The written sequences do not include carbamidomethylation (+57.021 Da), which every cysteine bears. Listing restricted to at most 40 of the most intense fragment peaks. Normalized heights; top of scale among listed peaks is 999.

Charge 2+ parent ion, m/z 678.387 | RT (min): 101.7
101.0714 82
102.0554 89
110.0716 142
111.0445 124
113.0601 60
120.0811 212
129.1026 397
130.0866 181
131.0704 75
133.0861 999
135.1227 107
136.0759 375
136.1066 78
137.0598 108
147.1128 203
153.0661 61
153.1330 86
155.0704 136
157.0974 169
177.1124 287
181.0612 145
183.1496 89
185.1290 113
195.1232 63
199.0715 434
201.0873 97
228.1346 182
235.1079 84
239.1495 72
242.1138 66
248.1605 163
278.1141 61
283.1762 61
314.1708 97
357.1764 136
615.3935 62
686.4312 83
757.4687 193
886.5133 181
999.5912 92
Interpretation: [Carbamyl]-LAELEAALQRAK (strong)
Modifications: carbamylation on the N-terminus | Molecular formula: C58H102N18O19 | Intensity explained: 33% | Bond coverage: 8 of 11 | Protein: Keratin, type II cytoskeletal 8 (Krt8, P11679) | Taxon: Mus musculus | Precursor neutral mass: 1354.759 Da | Order not fixed by the main ion series: L8-A11
Explained peaks: a1 129.1026, y1 147.1128, y7 757.4687, b2 228.1346, y8 886.5133, y1-NH3 130.0866, b1 157.0974, b3 357.1764, int AEL 314.1708, y9 999.5912, imm. E 102.0554, y6 686.4312, imm. Q 101.0714, y5 615.3935

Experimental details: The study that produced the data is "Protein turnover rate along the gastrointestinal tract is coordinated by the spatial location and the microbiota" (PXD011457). The sample material stems from Mus musculus. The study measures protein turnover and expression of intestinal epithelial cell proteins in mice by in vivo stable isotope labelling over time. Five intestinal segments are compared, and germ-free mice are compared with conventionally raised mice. The sample: fraction: SAX fraction pH 11. The proteins were cleaved with trypsin. Peptide fragmentation: HCD.